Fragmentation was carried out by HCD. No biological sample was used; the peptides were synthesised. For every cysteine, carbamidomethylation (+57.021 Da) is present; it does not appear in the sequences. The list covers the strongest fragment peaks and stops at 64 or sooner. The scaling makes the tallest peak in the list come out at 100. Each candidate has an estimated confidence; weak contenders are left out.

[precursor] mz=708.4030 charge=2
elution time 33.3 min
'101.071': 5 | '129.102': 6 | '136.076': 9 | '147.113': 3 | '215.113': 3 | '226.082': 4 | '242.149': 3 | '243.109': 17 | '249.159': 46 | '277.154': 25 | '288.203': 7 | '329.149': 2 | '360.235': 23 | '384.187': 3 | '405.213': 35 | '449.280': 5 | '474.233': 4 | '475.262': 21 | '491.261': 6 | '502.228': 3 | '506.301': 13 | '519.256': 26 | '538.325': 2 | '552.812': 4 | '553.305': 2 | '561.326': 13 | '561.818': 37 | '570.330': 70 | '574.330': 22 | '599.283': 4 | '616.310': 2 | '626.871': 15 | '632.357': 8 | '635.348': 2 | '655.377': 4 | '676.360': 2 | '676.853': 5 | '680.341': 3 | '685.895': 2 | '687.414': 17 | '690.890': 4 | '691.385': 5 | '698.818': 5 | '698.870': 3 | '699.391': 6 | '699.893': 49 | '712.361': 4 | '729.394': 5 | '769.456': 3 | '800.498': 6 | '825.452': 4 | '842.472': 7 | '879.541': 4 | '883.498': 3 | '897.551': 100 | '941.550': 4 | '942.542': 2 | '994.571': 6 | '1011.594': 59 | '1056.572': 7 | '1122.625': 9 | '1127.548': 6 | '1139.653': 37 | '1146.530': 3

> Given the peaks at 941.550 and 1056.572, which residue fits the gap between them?
The residue mass of aspartate (D) is 115.027, which matches the gap of 115.022.

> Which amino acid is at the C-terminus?
Lysine, written K.

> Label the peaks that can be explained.
- y1, 147.113
- y3, 360.235
- y4, 475.262
- y5, 574.330
- y6, 687.414
- y7, 800.498
- y8, 897.551
- y8^2, 449.280
- y9, 1011.594
- y9^2, 506.301
- y10, 1139.653
- y10^2, 570.330
- y11^2, 626.871
- b2, 277.154
- b3, 405.213
- b4, 519.256
- b5, 616.310
- b6, 729.394
- b7, 842.472
- b8, 941.550
- b9, 1056.572
- b11^2, 635.348
- y1-H2O, 129.102
- y8-H2O, 879.541
- y9-NH3, 994.571
- y10-NH3, 1122.625
- y10-H2O^2, 561.326
- y10-NH3^2, 561.818
- b4-NH3, 502.228
- b5-NH3, 599.283
- b6-NH3, 712.361
- b7-NH3, 825.452
- a2, 249.159
- a4, 491.261
- precursor-H2O^2, 699.391
- precursor-NH3^2, 699.893
- int. QN-CO, 215.113
- int. IQ, 242.149
- int. QN, 243.109
- int. PLLVD, 538.325
- Q immonium, 101.071
- Y immonium, 136.076

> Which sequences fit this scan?
YIQNPLLVDGRK
Reliability: almost certain

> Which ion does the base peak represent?
That's y8 at m/z 897.551, in other words the last 8 residues (PLLVDGRK), charge 1+.

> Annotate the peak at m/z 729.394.
It is b6 at m/z 729.394: the first 6 residues (YIQNPL), charge 1+.